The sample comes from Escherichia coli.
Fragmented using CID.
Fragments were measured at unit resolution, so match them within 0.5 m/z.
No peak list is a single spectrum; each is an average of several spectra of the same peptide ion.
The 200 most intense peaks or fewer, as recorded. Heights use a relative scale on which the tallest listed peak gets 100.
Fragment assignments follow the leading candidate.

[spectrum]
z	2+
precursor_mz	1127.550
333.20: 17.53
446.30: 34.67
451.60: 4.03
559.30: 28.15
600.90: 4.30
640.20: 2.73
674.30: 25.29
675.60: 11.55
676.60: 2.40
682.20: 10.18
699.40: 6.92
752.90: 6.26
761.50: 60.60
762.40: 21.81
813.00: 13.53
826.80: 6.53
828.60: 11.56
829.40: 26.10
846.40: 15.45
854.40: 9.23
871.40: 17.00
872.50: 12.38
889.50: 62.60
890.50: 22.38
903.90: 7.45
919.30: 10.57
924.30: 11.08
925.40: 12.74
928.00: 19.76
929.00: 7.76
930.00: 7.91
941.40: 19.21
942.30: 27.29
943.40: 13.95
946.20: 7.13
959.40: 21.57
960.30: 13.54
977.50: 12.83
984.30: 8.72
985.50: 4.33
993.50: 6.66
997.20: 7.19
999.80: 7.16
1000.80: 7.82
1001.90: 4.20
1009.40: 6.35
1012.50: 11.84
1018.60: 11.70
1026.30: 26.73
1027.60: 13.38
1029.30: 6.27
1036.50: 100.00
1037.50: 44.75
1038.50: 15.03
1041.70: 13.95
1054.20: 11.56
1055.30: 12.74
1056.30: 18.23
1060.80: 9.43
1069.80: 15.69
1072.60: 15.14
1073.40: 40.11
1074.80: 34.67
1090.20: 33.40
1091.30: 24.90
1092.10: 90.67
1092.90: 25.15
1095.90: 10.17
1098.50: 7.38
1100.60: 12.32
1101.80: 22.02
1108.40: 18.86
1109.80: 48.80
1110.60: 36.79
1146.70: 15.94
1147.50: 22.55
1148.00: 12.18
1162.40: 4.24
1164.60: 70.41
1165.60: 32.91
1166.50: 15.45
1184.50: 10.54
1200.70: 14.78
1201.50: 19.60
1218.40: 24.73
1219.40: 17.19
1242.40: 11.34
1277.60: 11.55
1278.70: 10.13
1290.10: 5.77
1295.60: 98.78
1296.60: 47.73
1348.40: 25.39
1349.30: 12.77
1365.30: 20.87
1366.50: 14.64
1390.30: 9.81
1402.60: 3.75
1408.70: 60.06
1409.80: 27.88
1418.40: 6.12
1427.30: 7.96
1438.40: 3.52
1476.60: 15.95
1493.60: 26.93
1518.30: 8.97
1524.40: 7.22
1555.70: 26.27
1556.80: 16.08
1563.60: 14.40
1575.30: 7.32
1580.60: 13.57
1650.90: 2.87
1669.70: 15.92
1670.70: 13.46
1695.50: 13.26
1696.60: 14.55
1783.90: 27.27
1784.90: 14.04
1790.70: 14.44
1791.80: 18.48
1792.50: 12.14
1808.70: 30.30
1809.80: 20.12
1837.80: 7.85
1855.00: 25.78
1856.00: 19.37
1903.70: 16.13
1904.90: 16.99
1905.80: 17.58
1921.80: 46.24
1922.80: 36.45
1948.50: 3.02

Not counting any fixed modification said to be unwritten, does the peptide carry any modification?
No, nothing to report.

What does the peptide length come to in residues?
It contains 21 residues.

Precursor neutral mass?
(m/z − 1.00728) × 2 = 2253.085 Da.

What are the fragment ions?
1036.50 [y9], 1295.60 [y11], 1164.60 [y10], 889.50 [y8], 761.50 [y7], 1408.70 [y12], 1296.60 [y11 iso1], 1921.80 [b18], 1037.50 [y9 iso1], 1073.40 [b11-NH3], 1922.80 [b18 iso1], 446.30 [y4], 1165.60 [y10 iso1], 1808.70 [b17], 559.30 [y5], 1409.80 [y12 iso1], 942.30 [b10-NH3], 1783.90 [y15], 1493.60 [b14], 1555.70 [y13], 829.40 [b9-NH3], 1855.00 [y16], 674.30 [y6], 1218.40 [b12], 1147.50 [y10-NH3], 890.50 [y8 iso1], 762.40 [y7 iso1], 959.40 [b10], 1809.80 [b17 iso1], 928.00 [y16++], 1201.50 [b12-NH3], 1856.00 [y16 iso1], 941.40 [b10-H2O], 1791.80 [b17-NH3], 333.20 [y3], 1219.40 [b12 iso1], 871.40 [y8-H2O], 1556.80 [y13 iso1], 1476.60 [b14-NH3], 1669.70 [y14], 846.40 [b9], 1790.70 [b17-H2O], 1563.60 [b15-NH3], 1784.90 [y15 iso1], 943.40 [b10-NH3 iso1], 1041.70 [y19++], 1580.60 [b15], 960.30 [b10 iso1], 1670.70 [y14 iso1], 977.50 [y17++], 1277.60 [y11-H2O], 682.20 [b8-NH3], 1278.70 [y11-H2O iso1], 1837.80 [y16-NH3], 699.40 [b8]

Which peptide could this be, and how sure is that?
DGGAVANNFLMQFQSDILGTR
How sure: 99%
Competing matches: none

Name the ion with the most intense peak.
m/z 1036.50 is assigned as y9, that is, the last 9 residues (FQSDILGTR), charge 1+.

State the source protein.
Glycerol kinase (glpK, P0A6F3), residues 410 to 430.